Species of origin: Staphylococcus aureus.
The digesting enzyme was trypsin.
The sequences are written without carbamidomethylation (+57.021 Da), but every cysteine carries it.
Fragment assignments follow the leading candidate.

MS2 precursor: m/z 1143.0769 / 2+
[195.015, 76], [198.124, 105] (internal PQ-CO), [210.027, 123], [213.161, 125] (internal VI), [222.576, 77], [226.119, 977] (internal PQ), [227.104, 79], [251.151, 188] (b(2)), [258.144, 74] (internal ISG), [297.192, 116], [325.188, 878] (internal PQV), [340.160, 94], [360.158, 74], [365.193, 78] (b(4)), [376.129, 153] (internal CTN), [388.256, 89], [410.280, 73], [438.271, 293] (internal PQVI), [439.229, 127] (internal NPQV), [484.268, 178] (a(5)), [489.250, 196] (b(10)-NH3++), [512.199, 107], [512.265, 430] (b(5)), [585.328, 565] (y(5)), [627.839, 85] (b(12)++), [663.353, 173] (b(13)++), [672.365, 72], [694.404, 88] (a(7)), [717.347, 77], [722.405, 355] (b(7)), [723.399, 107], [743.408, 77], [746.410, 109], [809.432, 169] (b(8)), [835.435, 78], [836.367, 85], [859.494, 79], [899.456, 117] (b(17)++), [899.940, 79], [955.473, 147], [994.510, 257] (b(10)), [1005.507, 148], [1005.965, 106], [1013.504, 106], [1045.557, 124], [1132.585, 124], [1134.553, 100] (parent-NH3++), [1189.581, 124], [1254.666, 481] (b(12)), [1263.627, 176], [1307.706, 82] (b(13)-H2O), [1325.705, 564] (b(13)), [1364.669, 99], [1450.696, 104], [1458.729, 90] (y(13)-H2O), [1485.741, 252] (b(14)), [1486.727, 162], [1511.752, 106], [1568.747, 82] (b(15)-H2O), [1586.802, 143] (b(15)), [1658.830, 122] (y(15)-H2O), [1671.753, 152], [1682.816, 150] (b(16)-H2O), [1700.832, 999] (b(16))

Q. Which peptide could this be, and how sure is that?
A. HLGGFPISGQFLACTNPQVIE
Chance of being right: 0.99
Could also be: n/a

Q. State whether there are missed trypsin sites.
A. The peptide contains none.

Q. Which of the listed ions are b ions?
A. b2, b4, b5, b7, b8, b10, b12, b13, b14, b15, b16 and b17.